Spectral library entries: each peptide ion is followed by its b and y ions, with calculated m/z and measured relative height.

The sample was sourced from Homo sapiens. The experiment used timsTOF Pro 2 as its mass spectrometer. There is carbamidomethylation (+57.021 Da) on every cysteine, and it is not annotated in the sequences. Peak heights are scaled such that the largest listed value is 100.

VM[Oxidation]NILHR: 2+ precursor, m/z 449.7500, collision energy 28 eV
312.178 45 y2
361.154 61 b3
425.262 56 y3
474.238 33 b4
538.346 31 y4
652.389 100 y5
724.381 29 b6
799.424 20 y6

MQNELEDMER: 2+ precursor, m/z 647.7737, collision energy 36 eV
679.272 68 y5
745.319 66 b6
792.356 33 y6
921.398 43 y7
1035.441 100 y8
1163.500 27 y9

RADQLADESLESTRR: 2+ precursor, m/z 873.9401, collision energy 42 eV
343.172 85 b3
770.379 83 b7
848.458 54 y7
899.422 54 b8
977.501 86 y8
1228.580 100 b11
1276.649 35 y11
1572.761 57 b14

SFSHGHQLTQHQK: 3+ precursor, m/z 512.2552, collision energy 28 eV
412.230 82 y3
538.783 99 y9^2
540.289 73 y4
607.313 80 y10^2
641.337 48 y5
650.829 100 y11^2
653.279 58 b6
724.363 68 y12^2
754.421 50 y6
1076.560 41 y9

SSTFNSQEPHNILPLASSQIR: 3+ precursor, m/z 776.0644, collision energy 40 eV
276.119 42 b3
416.262 32 y3
423.187 37 b4
436.253 100 y8^2
537.230 32 b5
549.338 43 y10^2
590.326 30 y5
615.263 47 b11^2
624.262 34 b6
661.363 92 y6
671.805 34 b12^2
674.888 41 y12^2
723.415 61 y13^2
752.321 34 b7
774.447 48 y7
776.873 44 b14^2
787.936 46 y14^2
851.965 45 y15^2
871.500 76 y8
881.364 24 b8
895.481 75 y16^2
952.503 30 y17^2
978.416 39 b9
984.584 29 y9
1026.037 40 y18^2
1076.537 46 b20^2
1076.561 29 y19^2
1097.668 15 y10
1211.711 52 y11
1342.602 17 b12
1445.822 48 y13
1455.686 19 b13
1574.865 27 y14

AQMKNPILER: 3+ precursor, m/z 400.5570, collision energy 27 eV
304.162 32 y2
331.143 50 b3
417.246 19 y3
459.238 33 b4
573.281 34 b5
627.382 100 y5
670.334 27 b6
741.425 32 y6
869.520 13 y7

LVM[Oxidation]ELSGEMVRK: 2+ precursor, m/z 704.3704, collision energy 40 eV
213.160 24 b2
303.214 100 y2
360.195 51 b3
489.238 47 b4
662.365 31 y5
689.354 50 b6
719.387 77 y6
806.419 47 y7
919.503 73 y8
1048.546 74 y9
1195.581 40 y10
1261.628 53 b11